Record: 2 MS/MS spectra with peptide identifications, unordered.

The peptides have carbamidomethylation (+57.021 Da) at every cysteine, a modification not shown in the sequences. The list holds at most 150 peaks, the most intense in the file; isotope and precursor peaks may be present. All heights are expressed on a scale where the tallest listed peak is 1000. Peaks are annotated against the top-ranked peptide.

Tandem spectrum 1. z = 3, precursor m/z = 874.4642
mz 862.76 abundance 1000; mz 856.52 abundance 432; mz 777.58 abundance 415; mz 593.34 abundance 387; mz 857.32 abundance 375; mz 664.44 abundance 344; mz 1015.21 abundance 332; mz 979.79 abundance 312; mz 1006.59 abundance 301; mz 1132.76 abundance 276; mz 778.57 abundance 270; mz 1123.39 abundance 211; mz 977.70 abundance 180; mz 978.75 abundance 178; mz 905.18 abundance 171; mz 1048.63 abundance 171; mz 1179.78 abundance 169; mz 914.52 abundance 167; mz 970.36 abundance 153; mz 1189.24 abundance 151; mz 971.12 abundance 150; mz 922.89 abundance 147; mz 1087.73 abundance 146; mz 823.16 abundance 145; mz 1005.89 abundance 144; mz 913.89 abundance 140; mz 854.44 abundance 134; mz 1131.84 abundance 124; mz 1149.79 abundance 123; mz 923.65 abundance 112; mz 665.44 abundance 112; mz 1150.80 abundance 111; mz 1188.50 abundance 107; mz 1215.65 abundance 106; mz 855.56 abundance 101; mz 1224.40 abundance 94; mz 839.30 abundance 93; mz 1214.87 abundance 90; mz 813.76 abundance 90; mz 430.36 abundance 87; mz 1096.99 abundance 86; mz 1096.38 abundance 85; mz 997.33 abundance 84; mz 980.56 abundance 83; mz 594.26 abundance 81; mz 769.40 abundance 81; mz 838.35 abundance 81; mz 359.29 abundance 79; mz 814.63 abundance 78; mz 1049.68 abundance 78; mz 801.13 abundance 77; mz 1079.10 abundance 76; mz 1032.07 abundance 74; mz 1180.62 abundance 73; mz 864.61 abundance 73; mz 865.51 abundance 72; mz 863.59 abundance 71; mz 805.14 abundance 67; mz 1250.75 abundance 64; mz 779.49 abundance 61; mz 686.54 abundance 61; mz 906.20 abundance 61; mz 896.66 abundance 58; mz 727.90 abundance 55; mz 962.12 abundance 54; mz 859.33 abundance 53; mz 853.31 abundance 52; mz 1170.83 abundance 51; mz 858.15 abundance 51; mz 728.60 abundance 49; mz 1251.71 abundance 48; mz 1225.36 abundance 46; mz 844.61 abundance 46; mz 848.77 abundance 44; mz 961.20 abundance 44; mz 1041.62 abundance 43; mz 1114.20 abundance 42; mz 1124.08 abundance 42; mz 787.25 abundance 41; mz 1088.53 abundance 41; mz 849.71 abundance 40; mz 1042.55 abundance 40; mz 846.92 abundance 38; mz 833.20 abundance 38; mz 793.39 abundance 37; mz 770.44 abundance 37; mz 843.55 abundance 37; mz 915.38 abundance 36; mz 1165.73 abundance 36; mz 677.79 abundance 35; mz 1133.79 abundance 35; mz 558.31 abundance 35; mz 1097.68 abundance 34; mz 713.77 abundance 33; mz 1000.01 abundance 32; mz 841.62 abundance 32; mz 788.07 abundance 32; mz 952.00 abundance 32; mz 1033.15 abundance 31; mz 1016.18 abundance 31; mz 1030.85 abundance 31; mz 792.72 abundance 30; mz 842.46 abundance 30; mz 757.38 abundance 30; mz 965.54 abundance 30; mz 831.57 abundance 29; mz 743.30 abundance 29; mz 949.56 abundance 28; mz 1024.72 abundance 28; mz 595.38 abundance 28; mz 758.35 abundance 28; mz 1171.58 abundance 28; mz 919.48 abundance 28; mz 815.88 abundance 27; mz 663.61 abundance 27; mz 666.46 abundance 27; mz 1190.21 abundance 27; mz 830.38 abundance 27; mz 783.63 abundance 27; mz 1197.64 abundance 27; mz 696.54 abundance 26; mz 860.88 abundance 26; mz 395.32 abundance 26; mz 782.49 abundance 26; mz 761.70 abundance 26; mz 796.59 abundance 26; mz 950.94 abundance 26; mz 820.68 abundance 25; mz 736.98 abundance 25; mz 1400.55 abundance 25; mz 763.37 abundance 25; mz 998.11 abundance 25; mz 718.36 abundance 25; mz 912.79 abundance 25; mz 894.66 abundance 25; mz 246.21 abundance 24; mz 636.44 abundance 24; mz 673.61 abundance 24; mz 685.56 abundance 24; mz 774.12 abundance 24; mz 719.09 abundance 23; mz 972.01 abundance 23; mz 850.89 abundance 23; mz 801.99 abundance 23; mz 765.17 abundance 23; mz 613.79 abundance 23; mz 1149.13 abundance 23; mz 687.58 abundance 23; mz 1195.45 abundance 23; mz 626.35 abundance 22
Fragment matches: 246.21 [y2], 359.29 [y3], 430.36 [y4], 593.34 [y5], 594.26 [y5 iso1], 664.44 [y6], 665.44 [y6 iso1], 777.58 [y7], 778.57 [y7 iso1], 823.16 [b17++], 854.44 [b8-NH3], 922.89 [b19++], 970.36 [b9 or b20-H2O++], 977.70 [y9], 979.79 [b20++], 1015.21 [b21++], 1041.62 [b10], 1048.63 [y10], 1049.68 [y10 iso1], 1087.73 [b22-H2O++], 1123.39 [b23-H2O++], 1149.79 [y11], 1150.80 [y11 iso1], 1179.78 [b24-H2O++], 1224.40 [b25++], 1250.75 [y12], 1251.71 [y12 iso1]
Suggested sequence: EVAIKTNDVAGDGTTTATVLAYAIAR [very high]

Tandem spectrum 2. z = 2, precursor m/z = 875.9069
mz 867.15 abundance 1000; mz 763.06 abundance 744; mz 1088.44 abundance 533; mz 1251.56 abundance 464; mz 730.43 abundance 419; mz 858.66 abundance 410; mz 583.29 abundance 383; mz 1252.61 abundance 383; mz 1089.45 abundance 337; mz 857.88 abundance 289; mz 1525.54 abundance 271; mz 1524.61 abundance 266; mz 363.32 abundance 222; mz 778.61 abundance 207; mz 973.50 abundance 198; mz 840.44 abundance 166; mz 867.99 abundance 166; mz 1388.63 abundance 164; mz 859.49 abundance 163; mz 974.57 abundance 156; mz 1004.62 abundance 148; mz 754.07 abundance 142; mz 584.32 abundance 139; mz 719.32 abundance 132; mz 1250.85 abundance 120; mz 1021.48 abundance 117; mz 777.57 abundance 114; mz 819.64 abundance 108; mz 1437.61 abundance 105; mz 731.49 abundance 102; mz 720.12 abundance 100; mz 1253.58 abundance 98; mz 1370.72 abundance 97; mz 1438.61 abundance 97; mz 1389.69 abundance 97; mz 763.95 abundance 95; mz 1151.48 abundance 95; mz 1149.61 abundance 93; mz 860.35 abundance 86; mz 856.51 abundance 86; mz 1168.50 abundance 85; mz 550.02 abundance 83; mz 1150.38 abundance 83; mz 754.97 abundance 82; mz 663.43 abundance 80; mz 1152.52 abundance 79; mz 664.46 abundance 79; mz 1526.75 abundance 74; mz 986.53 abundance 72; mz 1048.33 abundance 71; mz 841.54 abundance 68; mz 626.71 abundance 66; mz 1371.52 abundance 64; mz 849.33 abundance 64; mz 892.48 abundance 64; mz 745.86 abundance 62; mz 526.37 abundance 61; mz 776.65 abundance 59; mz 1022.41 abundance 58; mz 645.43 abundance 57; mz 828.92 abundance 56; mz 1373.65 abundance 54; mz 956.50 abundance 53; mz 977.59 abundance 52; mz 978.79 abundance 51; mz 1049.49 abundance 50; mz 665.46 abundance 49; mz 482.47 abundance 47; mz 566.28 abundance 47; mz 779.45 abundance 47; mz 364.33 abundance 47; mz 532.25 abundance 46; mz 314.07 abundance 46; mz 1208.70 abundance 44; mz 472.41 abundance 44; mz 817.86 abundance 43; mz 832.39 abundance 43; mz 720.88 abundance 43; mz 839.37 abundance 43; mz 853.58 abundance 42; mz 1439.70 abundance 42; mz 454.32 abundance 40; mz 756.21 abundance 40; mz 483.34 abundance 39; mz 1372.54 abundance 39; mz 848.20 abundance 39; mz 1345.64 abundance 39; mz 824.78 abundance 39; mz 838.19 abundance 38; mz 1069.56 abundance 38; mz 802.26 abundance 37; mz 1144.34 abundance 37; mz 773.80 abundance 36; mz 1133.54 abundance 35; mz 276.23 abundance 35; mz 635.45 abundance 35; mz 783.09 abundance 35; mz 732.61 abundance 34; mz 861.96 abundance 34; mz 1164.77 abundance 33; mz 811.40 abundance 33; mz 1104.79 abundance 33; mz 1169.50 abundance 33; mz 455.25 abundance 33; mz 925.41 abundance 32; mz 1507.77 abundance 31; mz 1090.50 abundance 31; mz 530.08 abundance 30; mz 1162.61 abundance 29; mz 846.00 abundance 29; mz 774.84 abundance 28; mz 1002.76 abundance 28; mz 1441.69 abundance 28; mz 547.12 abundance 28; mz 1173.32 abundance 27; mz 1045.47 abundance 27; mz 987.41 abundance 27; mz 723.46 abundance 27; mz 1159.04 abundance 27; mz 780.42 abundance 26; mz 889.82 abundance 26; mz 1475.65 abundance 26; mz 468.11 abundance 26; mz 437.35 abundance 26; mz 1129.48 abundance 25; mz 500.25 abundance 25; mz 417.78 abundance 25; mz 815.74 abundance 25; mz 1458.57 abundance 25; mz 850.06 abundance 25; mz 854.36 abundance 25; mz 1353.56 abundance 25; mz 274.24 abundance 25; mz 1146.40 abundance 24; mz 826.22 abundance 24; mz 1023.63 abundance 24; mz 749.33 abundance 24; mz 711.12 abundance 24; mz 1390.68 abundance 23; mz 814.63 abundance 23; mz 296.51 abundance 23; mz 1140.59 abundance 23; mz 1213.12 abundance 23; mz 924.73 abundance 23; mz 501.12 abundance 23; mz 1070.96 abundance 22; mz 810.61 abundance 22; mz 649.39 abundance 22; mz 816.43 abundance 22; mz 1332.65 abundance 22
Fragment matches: 276.23 [y2], 363.32 [y3], 364.33 [y3 iso1], 472.41 [a4], 500.25 [b4], 526.37 [y4], 566.28 [y5-NH3], 583.29 [y5], 584.32 [y5 iso1], 635.45 [a5], 645.43 [b5-H2O], 663.43 [b5], 719.32 [y11++], 730.43 [y6], 731.49 [y6 iso1], 754.07 [y12-H2O++], 763.06 [y12++], 778.61 [b6], 779.45 [b6 iso1], 819.64 [y13++], 859.49 [y7], 860.35 [y7 iso1], 867.15 [prec-H2O++], 892.48 [b7], 956.50 [y8-NH3], 973.50 [y8], 974.57 [y8 iso1], 1021.48 [b8], 1022.41 [b8 iso1], 1088.44 [y9], 1089.45 [y9 iso1], 1151.48 [b9-NH3], 1152.52 [b9-NH3 iso1], 1168.50 [b9], 1169.50 [b9 iso1], 1251.56 [y10], 1252.61 [y10 iso1], 1370.72 [b11-H2O], 1388.63 [b11], 1389.69 [b11 iso1], 1437.61 [y11], 1438.61 [y11 iso1], 1475.65 [b12], 1524.61 [y12], 1525.54 [y12 iso1]
Suggested sequence: ILSWYDNEFGYSTR [very high]

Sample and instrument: Gradient profiling of Borrelia burgdorferi lysate on a glycerol gradient to find RNA-binding proteins that co-sediment with small RNAs and nascent mRNAs. Proteins in each gradient fraction of one lysate were identified by label-free LC-MS/MS; candidate proteins were then tested for RNA chaperone activity in vitro. Experimental condition: run type: fraction series; organism: Borreliella burgdorferi; strain: B31-5A4; material: cell lysate; medium: BSK-II medium; extract: glycerol gradient 10-40% fraction; fraction: fraction 10. The peptides result from digestion with trypsin. Data were collected with CID fragmentation on LTQ Orbitrap Velos. The fragment scans are low resolution (about ±0.5 m/z).